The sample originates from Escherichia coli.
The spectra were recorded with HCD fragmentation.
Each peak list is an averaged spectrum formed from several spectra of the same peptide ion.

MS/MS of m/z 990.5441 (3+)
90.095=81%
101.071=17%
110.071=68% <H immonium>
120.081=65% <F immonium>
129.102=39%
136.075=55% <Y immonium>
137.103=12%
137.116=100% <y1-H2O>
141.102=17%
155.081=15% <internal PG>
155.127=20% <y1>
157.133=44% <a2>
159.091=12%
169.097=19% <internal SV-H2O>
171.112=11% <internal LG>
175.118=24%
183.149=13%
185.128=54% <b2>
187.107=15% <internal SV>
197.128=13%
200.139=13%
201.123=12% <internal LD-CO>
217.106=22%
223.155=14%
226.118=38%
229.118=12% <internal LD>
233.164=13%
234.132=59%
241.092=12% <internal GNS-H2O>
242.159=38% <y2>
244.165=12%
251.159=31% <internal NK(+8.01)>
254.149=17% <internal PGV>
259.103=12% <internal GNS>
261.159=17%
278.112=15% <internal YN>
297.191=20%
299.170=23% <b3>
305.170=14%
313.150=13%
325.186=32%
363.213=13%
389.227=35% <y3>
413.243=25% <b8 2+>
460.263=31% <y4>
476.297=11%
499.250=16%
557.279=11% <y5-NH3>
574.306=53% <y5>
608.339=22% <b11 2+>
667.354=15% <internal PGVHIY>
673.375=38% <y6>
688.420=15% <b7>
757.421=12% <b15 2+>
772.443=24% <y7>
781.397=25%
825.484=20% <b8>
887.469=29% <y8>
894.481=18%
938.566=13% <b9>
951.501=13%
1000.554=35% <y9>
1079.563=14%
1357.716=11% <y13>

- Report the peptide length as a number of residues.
  29 residues in total.

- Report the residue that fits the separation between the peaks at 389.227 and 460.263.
  With a residue mass of 71.037, alanine (A) matches the gap of 71.036.

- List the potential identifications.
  {"LANK(+8.01)PGVHIYNLGAGVGNSVLDVVNAFSK(+8.01)": "very strong"}

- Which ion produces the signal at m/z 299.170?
  The peak at m/z 299.170 is the ion b3, which here means the first 3 residues (LAN), charge 1+.

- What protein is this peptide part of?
  UDP-glucose 4-epimerase (galE, P09147), residues 250 to 278.